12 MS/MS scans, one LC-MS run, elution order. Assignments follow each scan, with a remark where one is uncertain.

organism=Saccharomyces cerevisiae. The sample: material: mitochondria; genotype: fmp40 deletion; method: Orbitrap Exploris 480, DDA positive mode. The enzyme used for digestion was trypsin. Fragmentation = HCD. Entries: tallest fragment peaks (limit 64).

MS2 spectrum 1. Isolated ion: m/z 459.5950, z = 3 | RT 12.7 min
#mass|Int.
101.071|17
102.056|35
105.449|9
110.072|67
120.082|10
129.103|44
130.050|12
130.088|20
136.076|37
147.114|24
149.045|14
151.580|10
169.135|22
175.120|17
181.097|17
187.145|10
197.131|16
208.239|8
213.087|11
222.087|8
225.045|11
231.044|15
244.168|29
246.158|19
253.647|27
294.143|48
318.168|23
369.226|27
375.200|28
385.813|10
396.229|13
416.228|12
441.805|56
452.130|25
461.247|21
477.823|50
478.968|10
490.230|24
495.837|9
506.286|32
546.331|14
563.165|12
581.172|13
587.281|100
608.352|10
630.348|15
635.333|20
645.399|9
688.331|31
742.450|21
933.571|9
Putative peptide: (+26)-RSVHEPVQTGLK
Conf.: likely
Precursor neutral mass: 1375.763 Da
Peak annotations: immonium Q (101.07) | immonium E (102.06) | immonium H (110.07) | y1-18 (129.10) | y1-17 (130.09) | y1 (147.11) | b4^2 (253.65) | b5^2 (318.17) | b3 (369.23) | b7^2 (416.23) | b4 (506.29) | y5 (546.33) | b5 (635.33) | y6 (645.40) | y7 (742.45)

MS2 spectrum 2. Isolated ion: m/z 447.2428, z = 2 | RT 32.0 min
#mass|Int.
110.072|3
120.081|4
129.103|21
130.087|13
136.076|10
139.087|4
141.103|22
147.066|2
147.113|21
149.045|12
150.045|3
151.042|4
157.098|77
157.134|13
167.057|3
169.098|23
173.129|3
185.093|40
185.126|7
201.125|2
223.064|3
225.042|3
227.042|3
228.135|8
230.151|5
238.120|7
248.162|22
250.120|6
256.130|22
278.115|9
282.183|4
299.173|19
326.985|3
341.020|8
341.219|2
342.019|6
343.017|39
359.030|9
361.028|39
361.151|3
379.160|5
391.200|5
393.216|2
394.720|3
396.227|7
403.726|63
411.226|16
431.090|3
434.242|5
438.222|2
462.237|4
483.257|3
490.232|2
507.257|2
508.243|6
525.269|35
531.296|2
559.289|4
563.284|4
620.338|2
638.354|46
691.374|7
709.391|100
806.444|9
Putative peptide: SPAINYTK
Conf.: confident
Mods: none; Error: +6.3 ppm; Intensity explained: 77%; Bond coverage: 7 of 7; From protein: Cytochrome b-c1 complex subunit 2, mitochondrial (QCR2, P07257); Protein's organism: Saccharomyces cerevisiae; Precursor neutral mass: 892.471 Da; Residues the ladder does not order: none
Peak annotations: y1-18 (129.10) | y1-17 (130.09) | immonium Y (136.08) | int(PA-28) (141.10) | y1 (147.11) | a2 (157.10) | int(PA) (169.10) | b2 (185.09) | a3 (228.14) | y2-18 (230.15) | b3-18 (238.12) | y2 (248.16) | int(NY-28) (250.12) | b3 (256.13) | int(NY) (278.12) | int(PAI) (282.18) | int(AIN) (299.17) | int(NYT-18) (361.15) | int(NYT) (379.16) | int(INY) (391.20) | y3-18 (393.22) | y7-18^2 (394.72) | int(PAIN) (396.23) | y7^2 (403.73) | y3 (411.23) | int(AINY) (462.24) | b5 (483.26) | y4-18 (507.26) | y4-17 (508.24) | y4 (525.27) | int(PAINY) (559.29) | y5-18 (620.34) | y5 (638.35) | y6-18 (691.37) | y6 (709.39) | y7 (806.44)

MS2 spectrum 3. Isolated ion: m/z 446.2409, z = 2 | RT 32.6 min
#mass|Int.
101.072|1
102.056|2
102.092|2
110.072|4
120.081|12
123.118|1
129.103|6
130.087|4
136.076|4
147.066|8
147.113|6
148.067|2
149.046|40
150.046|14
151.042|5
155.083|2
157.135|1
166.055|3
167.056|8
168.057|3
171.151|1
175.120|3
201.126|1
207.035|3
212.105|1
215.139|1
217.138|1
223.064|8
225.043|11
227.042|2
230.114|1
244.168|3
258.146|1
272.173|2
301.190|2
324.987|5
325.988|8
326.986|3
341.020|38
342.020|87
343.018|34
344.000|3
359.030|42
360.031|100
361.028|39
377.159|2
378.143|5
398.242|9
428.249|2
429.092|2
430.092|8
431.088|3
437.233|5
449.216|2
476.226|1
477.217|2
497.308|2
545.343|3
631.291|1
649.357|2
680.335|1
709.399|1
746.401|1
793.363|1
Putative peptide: QEHVPGPK
Conf.: probable
Mods: none; Error: +7.0 ppm; Intensity explained: 9%; Bond coverage: 5 of 7; From protein: NADH-cytochrome b5 reductase 2 (MCR1, P36060); Protein's organism: Saccharomyces cerevisiae; Precursor neutral mass: 890.467 Da; Residues the ladder does not order: Q1-H3
Peak annotations: a1 (101.07) | immonium E (102.06) | immonium H (110.07) | y1-18 (129.10) | y1-17 (130.09) | y1 (147.11) | a2 (230.11) | y2 (244.17) | y3 (301.19) | b3-18 (377.16) | b3-17 (378.14) | y4 (398.24) | prec-18^2 (437.23) | b4-18 (476.23) | b4-17 (477.22) | y5 (497.31) | b6-17 (631.29)

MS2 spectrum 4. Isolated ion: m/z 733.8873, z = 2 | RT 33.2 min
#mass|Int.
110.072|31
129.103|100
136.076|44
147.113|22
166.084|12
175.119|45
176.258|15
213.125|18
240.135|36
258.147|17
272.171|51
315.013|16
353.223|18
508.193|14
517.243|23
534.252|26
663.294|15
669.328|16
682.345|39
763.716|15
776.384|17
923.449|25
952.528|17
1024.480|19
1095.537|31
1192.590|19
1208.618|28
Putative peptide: KEIATFLEGENSK picked at isotope +1
Conf.: confident
Mods: none; Intensity explained: 51%; Bond coverage: 9 of 12; From protein: Mitochondrial import inner membrane translocase subunit TIM8 (TIM8, P57744); Protein's organism: Saccharomyces cerevisiae; Precursor neutral mass: 1465.760 Da (M+1 peak); Residues the ladder does not order: G9-S12
Peak annotations: y1-18 (129.10) | y1 (147.11) | b2-18 (240.14) | b2 (258.15) | b3-18 (353.22) | y5 (534.25) | y6 (663.29) | y12^2 (669.33) | y7 (776.38) | y8 (923.45) | y9 (1024.48) | y10 (1095.54) | y11 (1208.62)

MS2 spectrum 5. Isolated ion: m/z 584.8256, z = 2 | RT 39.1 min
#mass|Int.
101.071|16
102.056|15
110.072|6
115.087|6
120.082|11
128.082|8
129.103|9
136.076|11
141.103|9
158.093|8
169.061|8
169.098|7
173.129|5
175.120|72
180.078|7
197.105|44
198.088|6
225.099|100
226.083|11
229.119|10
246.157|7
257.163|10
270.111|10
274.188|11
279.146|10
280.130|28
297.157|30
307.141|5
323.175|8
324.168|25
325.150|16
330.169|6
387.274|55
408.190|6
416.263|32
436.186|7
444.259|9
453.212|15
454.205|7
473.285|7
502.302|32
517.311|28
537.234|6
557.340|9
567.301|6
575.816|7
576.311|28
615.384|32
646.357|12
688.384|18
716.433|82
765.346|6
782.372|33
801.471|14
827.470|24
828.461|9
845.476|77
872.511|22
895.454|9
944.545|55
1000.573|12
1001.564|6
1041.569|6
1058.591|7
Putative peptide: not identified
Precursor neutral mass: 1167.637 Da

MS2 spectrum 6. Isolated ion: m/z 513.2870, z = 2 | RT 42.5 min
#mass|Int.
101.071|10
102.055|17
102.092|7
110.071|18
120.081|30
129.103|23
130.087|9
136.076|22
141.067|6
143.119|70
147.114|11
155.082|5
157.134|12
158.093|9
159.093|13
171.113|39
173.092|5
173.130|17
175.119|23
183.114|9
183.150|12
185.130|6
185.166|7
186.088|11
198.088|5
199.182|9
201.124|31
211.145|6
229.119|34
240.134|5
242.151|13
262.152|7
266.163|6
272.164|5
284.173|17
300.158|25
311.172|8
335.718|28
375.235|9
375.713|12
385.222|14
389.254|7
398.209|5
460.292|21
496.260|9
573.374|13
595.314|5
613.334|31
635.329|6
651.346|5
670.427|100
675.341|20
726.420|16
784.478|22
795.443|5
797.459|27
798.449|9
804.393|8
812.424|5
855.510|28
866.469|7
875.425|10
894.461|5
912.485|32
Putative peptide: IDAIVETHK
Conf.: confident
Mods: none; Error: +4.0 ppm; Intensity explained: 32%; Bond coverage: 7 of 8; From protein: ATP synthase subunit 5, mitochondrial (ATP5, P09457); Protein's organism: Saccharomyces cerevisiae; Precursor neutral mass: 1024.559 Da; Residues the ladder does not order: V5-E6
Peak annotations: immonium E (102.06) | immonium H (110.07) | y1-18 (129.10) | y1-17 (130.09) | y1 (147.11) | a2 (201.12) | b2 (229.12) | y2-18 (266.16) | a3 (272.16) | y2 (284.17) | b3 (300.16) | y3 (385.22) | y4-18 (496.26) | y5 (613.33) | y6 (726.42) | y7 (797.46) | y8 (912.49)

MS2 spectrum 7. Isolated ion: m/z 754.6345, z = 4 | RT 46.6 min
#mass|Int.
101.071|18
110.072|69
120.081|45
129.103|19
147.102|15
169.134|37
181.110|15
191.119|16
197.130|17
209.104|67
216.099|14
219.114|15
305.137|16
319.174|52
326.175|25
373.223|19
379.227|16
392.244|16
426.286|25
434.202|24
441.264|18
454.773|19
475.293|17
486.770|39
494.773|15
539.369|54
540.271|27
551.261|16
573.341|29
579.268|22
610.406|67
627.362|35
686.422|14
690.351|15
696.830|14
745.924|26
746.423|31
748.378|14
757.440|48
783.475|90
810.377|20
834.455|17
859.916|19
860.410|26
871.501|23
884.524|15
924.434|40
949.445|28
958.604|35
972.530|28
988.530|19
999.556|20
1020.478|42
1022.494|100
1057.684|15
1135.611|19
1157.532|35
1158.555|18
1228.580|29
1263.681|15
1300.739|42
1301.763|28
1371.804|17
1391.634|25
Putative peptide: RLGVIAM(ox)NTPVEVDIYAHANSTNVN(deam)GSR
Conf.: confident
Mods: oxidation on M7 and deamidation on N25; Error: +6.9 ppm; Intensity explained: 55%; Bond coverage: 15 of 27; From protein: Acetyl-CoA hydrolase (ACH1, P32316); Protein's organism: Saccharomyces cerevisiae; Precursor neutral mass: 3014.509 Da; Residues the ladder does not order: R1-V4, N8-T9, P10-V11, D14-I15, N20-V24, G26-R28
Peak annotations: immonium H (110.07) | int(PV-28) (169.13) | int(AH-28) (181.11) | int(PV) (197.13) | int(AH) (209.10) | int(NT) (216.10) | y3 (319.17) | int(PVE) (326.18) | b7^2 (379.23) | b4 (426.29) | y4 (434.20) | b9^2 (486.77) | b5 (539.37) | int(PVEVD) (540.27) | y11^2 (579.27) | b6 (610.41) | b7 (757.44) | y15^2 (810.38) | y16^2 (859.92) | y16^2 isotope (860.41) | y17^2 (924.43) | y9 (949.45) | b9 (972.53) | y10 (1020.48) | y19^2 (1022.49) | y11 (1157.53) | y12 (1228.58) | y13 (1391.63)

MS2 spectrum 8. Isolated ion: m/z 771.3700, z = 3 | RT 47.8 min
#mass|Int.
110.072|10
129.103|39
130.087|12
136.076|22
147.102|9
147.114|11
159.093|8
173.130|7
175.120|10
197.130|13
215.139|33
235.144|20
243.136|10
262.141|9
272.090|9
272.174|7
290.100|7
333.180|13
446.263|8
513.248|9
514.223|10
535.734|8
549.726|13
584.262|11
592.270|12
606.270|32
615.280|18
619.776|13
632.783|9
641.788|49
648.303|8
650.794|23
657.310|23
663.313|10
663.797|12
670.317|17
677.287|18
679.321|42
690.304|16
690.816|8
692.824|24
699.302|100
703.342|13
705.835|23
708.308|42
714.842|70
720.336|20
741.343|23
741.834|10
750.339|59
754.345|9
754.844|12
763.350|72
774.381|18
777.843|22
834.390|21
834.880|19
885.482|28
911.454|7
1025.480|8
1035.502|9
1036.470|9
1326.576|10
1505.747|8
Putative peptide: ELSDSIIDLGEDNHASENTPR
Conf.: probable
Mods: none; Error: +13.7 ppm; Intensity explained: 17%; Bond coverage: 10 of 20; From protein: Autophagy-related protein 33 (ATG33, Q06485); Protein's organism: Saccharomyces cerevisiae; Precursor neutral mass: 2311.088 Da; Residues the ladder does not order: E1-L2, S3-I6, G10-D12, N13-H14, S16-T19
Peak annotations: immonium H (110.07) | y1 (175.12) | a2 (215.14) | b2 (243.14) | y2 (272.17) | y9^2 (513.25) | b5-18 (514.22) | y12^2 (663.80) | y6 (703.34) | y13^2 (720.34) | y7 (774.38) | y14^2 (777.84) | y15^2 (834.39) | y9 (1025.48) | y12 (1326.58)

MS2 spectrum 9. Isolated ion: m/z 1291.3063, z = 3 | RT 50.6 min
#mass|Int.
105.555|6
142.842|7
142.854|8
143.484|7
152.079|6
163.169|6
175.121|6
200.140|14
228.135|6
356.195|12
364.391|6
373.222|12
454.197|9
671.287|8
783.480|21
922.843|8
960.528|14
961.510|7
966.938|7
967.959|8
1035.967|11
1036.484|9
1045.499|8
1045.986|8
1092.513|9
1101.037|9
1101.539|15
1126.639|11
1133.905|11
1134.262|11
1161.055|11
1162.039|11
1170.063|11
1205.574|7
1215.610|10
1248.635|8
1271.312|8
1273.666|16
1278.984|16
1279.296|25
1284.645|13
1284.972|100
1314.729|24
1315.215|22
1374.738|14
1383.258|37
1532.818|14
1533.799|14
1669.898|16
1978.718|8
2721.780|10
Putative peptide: QVQDFEEN(deam)DHPNRVLEHLHSTAFQNTPLSLPTR picked at isotope +1
Conf.: possible
Next best: QVQ(deam)DFEENDHPNRVLEHLHSTAFQNTPLSLPTR picked at isotope +1 (unlikely); QVQDFEENDHPN(deam)RVLEHLHSTAFQNTPLSLPTR picked at isotope +1 (unlikely); QVQDFEENDHPNRVLEHLHSTAFQNTPLSLPTR picked at isotope +2 (unlikely)
A deamidated peptide is hard to tell from a heavier isotope of the unmodified one.
From protein: Cytochrome b-c1 complex subunit 1, mitochondrial (COR1, P07256); Protein's organism: Saccharomyces cerevisiae; Precursor neutral mass: 3870.897 Da (M+1 peak)
Peak annotations, assuming the first: y1 (175.12) | a2 (200.14) | b2 (228.14) | b3 (356.20) | y3 (373.22) | b4-17 (454.20) | y7 (783.48) | y17^2 (960.53) | b17-18^2 (1035.97) | b17-17^2 (1036.48) | b18-18^2 (1092.51) | b18^2 (1101.54) | y10 (1126.64) | b19-18^2 (1161.06) | b19^2 (1170.06) | y11 (1273.67) | prec-18^3 (1284.97) | y23^2 (1314.73) | y24-17^2 (1374.74) | y24^2 (1383.26) | y14 (1532.82) | y15 (1669.90)

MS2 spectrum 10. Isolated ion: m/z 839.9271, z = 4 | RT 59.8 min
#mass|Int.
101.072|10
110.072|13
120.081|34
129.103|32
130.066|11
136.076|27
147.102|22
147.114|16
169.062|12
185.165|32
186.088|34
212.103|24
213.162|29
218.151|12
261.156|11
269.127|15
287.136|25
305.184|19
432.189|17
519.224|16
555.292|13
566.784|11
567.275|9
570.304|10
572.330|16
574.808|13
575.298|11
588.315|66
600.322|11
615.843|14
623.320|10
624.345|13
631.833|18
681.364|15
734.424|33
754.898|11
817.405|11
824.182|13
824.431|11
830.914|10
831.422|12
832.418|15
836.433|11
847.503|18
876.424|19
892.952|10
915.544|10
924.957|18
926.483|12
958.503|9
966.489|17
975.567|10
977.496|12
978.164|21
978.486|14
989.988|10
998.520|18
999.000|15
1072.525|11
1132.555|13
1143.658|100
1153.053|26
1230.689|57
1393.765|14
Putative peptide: NPSKPRPNEELVFGQTFTDHM(ox)LTIPWSAK
Conf.: probable
Mods: oxidation on M21; Error: +4.0 ppm; Intensity explained: 38%; Bond coverage: 13 of 28; From protein: Branched-chain-amino-acid aminotransferase, mitochondrial (BAT1, P38891); Protein's organism: Saccharomyces cerevisiae; Precursor neutral mass: 3355.679 Da; Residues the ladder does not order: N1-P2, S3-K4, P5-E10, G14-Q15, T16-D19, H20-M21, L22-I24, P25-W26
Peak annotations: immonium Q (101.07) | immonium H (110.07) | immonium F (120.08) | y1-18 (129.10) | y1 (147.11) | b2 (212.10) | y2 (218.15) | int(GQT-18) (269.13) | int(GQT) (287.14) | y3 (305.18) | b10-17^2 (566.78) | y5-18 (570.30) | b10^2 (575.30) | y5 (588.32) | y10^2 (600.32) | b11-17^2 (623.32) | b11^2 (631.83) | b12^2 (681.36) | b13^2 (754.90) | y14^2 (832.42) | y16-64^2 (892.95) | y8 (915.54) | y16^2 (924.96) | y25^3 (977.50) | y17-17^2 (989.99) | b10-17 (1132.56)

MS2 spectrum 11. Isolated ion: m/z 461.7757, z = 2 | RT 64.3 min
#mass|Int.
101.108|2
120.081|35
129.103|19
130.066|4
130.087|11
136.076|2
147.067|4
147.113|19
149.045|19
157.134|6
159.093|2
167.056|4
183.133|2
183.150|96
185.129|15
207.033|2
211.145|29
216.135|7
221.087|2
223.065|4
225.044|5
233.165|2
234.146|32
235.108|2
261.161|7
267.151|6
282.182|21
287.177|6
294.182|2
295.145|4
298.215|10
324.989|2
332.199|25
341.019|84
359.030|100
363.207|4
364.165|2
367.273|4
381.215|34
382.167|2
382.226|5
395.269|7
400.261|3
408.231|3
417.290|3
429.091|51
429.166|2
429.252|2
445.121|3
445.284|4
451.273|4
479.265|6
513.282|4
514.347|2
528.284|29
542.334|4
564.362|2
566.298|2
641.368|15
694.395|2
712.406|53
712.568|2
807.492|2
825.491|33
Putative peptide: PLALFFSK
Conf.: confident
Mods: none; Error: +4.8 ppm; Intensity explained: 62%; Bond coverage: 7 of 7; From protein: 2-oxoglutarate dehydrogenase, mitochondrial (KGD1, P20967); Protein's organism: Saccharomyces cerevisiae; Precursor neutral mass: 921.537 Da; Residues the ladder does not order: none
Peak annotations: immonium K (101.11) | immonium F (120.08) | y1-18 (129.10) | y1-17 (130.09) | y1 (147.11) | int(LA-28) (157.13) | a2 (183.15) | int(LA) (185.13) | b2 (211.15) | y2-18 (216.14) | int(LF-28) (233.17) | y2 (234.15) | int(FS) (235.11) | int(LF) (261.16) | int(FF-28) (267.15) | b3 (282.18) | int(FF) (295.15) | int(LAL) (298.22) | int(ALF) (332.20) | y3-18 (363.21) | a4 (367.27) | y3 (381.22) | b4 (395.27) | int(LFF) (408.23) | int(LALF) (445.28) | int(ALFF) (479.27) | y4 (528.28) | b5 (542.33) | y5 (641.37) | y6-18 (694.40) | y6 (712.41) | y7 (825.49)

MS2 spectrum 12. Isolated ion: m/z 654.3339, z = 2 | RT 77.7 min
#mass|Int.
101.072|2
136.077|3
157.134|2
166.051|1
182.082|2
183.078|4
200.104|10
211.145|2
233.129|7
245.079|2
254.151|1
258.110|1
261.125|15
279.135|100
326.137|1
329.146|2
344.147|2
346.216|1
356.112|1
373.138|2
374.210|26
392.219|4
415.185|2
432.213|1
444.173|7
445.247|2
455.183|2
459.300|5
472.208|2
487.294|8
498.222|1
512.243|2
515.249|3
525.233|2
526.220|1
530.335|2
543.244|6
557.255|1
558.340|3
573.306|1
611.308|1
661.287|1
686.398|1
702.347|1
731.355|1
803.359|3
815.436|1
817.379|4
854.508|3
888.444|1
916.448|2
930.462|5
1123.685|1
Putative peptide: AQEDVPYLLPY
Conf.: confident
Mods: none; Error: +6.7 ppm; Intensity explained: 79%; Bond coverage: 8 of 10; From protein: Cytochrome b-c1 complex subunit 7, mitochondrial (QCR7, P00128); Protein's organism: Saccharomyces cerevisiae; Precursor neutral mass: 1306.653 Da; Residues the ladder does not order: A1-Q2, P6-Y7
Peak annotations: immonium Q (101.07) | immonium Y (136.08) | y1 (182.08) | b2-17 (183.08) | b2 (200.10) | int(LP) (211.15) | int(ED) (245.08) | int(QE) (258.11) | y2-18 (261.13) | y2 (279.14) | int(EDV-18) (326.14) | b3 (329.15) | int(EDV) (344.15) | int(QED) (373.14) | y3-18 (374.21) | y3 (392.22) | b4 (444.17) | int(QEDV) (472.21) | y4-18 (487.29) | a5 (515.25) | b5-18 (525.23) | b5-17 (526.22) | b5 (543.24) | b7 (803.36) | b8 (916.45)